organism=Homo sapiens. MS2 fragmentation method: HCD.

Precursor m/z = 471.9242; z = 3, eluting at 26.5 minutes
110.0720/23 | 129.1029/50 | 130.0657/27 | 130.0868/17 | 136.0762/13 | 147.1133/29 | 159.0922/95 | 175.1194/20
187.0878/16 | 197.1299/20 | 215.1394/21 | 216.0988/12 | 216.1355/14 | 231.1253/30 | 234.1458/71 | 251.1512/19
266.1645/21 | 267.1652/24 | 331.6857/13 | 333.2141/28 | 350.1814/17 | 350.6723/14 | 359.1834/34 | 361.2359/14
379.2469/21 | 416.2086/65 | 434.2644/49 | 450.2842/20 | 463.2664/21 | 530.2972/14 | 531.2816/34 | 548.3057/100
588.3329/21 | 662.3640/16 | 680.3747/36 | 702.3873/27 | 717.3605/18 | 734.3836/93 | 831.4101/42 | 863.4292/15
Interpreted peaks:
147.11	y1
234.15	y2
333.21	y3
434.26	y4
548.31	y5
734.38	y6
863.43	y7
266.16	b2
379.25	b3
450.28	b4
680.37	b6
129.10	y1-H2O
130.09	y1-NH3
216.14	y2-H2O
530.30	y5-H2O
531.28	y5-NH3
717.36	y6-NH3
359.18	y6-NH3++
361.24	b3-H2O
267.17	b5-H2O++
662.36	b6-H2O
331.69	b6-H2O++
216.10	internal NT
251.15	internal HL
110.07	immonium H
159.09	immonium W
Proposed peptide: KHLATEWNTVSK (0.99)
Mods: none
Precursor mass error: +6.8 ppm
Bonds covered: 10 of 11
From protein: Lysophosphatidic acid receptor 1 (LPAR1, Q92633)
Location: 39-50
Organism: Homo sapiens
Order taken from the database: K1-H2